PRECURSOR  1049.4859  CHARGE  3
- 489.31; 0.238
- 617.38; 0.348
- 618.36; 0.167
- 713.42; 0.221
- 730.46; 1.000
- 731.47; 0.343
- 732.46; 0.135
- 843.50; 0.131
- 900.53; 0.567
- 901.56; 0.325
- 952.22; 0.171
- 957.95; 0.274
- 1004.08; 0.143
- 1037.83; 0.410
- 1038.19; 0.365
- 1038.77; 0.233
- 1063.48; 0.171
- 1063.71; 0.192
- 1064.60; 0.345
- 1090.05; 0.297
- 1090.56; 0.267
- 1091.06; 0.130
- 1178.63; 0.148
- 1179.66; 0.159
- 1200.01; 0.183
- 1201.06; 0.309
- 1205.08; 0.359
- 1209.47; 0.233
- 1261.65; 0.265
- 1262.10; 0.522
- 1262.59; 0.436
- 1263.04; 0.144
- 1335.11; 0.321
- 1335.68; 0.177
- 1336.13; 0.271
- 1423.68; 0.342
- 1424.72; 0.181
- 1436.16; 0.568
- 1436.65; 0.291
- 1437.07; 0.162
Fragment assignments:
m/z 489.31: y4
m/z 617.38: y5 +Q
m/z 730.46: y6 +L
m/z 843.50: y7 +I
m/z 900.53: y8 +G
m/z 1063.71: y9 +Y
m/z 1178.63: y10 +D
m/z 1423.68: y13 +GST
m/z 1004.08: y18++
m/z 1090.05: y20++ +AT
m/z 1262.10: y23++ +NTQ
m/z 1335.11: y24++ +F
m/z 1436.16: y26++ +SN
m/z 713.42: y6-NH3
m/z 1200.01: b22-H2O++
m/z 1209.47: b22++ or a11
m/z 618.36: y5 isotope
m/z 731.47: y6 isotope
m/z 901.56: y8 isotope
m/z 1424.72: y13 isotope
Top hit: FESNFNTQATN(-nh3)RNTDGSTDYGILQINSR
Chance of being right: 0.20
Could also be: FESNFNTQATNRN(-nh3)TDGSTDYGILQINSR, probability 0.20
Too few site-determining ions to place the modification firmly.
Measured neutral mass: 3145.436 Da

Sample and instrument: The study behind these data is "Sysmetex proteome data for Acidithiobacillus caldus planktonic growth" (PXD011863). Taxon: Acidithiobacillus caldus. Experimental condition: material: planktonic cells. Cleaved with trypsin. Instrument used: LTQ Orbitrap Elite. Fragment tolerance: 0.5 m/z.